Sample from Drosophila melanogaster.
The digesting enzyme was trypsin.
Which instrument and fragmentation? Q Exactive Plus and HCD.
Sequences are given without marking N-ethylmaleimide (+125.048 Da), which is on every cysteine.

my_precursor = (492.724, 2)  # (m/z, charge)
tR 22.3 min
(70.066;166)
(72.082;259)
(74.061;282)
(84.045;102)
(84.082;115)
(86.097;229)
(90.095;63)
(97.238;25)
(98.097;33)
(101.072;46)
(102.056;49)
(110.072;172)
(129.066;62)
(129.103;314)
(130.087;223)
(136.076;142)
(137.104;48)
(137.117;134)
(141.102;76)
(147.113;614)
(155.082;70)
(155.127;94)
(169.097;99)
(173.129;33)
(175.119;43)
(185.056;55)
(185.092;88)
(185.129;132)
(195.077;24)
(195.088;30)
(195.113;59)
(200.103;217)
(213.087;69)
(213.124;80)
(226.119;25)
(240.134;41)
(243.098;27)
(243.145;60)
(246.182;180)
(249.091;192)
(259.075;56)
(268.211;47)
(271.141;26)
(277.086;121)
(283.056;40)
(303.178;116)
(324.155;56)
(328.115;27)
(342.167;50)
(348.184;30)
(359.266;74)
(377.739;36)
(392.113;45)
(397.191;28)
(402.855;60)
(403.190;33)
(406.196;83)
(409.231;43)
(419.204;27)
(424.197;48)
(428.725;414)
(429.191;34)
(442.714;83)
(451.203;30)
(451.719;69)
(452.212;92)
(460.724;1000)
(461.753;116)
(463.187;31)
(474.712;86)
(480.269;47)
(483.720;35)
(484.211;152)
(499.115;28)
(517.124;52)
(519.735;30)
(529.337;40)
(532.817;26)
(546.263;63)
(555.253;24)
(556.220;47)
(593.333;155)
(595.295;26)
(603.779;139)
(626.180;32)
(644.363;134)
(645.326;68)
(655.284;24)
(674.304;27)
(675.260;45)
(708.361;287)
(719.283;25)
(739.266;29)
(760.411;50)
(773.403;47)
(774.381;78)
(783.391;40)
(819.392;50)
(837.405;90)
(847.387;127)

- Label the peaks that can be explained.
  {"72.08": "imm(V)", "84.05": "imm(E-H2O)", "84.08": "imm(K-NH3)", "86.10": "imm(L/I)", "102.06": "imm(E)", "129.10": "y1-H2O", "130.09": "y1-NH3", "147.11": "y1", "213.09": "b2-CH4SO", "246.18": "y2", "249.09": "a2", "259.08": "b2-H2O", "277.09": "b2", "328.12": "b3-CH4SO", "359.27": "y3", "392.11": "b3", "419.20": "y7++", "460.72": "parent-CH4SO++", "463.19": "internal DSM[Oxidation]L", "483.72": "parent-H2O++", "484.21": "parent-NH3++", "529.34": "y5-CH4SO", "593.33": "y5", "626.18": "b5", "644.36": "y6-CH4SO", "708.36": "y6", "739.27": "b6", "773.40": "y7-CH4SO", "819.39": "y7-H2O", "837.41": "y7"}

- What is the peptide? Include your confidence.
  M[Oxidation]EDSM[Oxidation]LVK
Certainty: confident, 99%

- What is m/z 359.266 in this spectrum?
  The annotation at m/z 359.266 is y3, which stands for the last 3 residues (LVK), charge 1+.

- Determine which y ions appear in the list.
  y1, y2, y3, y5, y6 and y7.

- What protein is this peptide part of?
  T-complex protein 1 subunit epsilon (CCT5, Q7KKI0), residues 220 to 227; the same sequence is also encoded elsewhere (other genes: 1).

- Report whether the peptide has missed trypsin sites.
  No, none.